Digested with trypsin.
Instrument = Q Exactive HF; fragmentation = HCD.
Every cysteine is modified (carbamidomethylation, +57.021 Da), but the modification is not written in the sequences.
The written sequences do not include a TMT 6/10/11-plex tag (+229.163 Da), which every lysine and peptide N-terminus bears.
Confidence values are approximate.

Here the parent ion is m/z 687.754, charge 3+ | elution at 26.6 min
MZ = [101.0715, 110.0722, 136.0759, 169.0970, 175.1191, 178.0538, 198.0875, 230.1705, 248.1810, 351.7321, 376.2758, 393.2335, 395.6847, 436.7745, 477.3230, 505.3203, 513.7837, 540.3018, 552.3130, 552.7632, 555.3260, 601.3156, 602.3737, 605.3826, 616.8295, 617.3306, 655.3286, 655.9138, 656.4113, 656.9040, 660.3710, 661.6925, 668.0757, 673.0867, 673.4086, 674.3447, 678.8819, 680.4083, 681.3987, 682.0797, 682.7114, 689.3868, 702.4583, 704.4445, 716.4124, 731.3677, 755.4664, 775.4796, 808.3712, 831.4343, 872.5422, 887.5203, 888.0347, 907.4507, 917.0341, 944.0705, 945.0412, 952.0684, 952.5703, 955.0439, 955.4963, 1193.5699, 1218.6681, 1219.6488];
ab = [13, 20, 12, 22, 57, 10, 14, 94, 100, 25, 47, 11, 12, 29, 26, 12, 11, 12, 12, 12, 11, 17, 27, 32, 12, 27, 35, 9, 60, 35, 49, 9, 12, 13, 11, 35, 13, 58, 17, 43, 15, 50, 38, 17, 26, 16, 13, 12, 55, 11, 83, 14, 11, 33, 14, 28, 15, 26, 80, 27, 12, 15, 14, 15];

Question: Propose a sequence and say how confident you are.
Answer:
- KDLHKAETYLR	very high

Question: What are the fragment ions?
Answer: 230.1705 [cleaved tag]; 680.4083 [y9++]; 175.1191 [y1+]; 682.0797 [prec-NH3+++]; 702.4583 [b2+]; 944.0705 [b10++]; 351.7321 [b2++]; 110.0722 [imm(H)]; 887.5203 [b9++]; 755.4664 [b7++]; 552.3130 [y4+]; 136.0759 [imm(Y)]; 555.3260 [y7++]

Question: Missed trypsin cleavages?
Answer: 2; cleavage was missed after K1 and K5.

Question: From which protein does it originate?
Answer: Somatotropin (Gh1, P01244), residues 192 to 202.

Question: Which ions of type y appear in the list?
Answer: y1, y4, y7 and y9.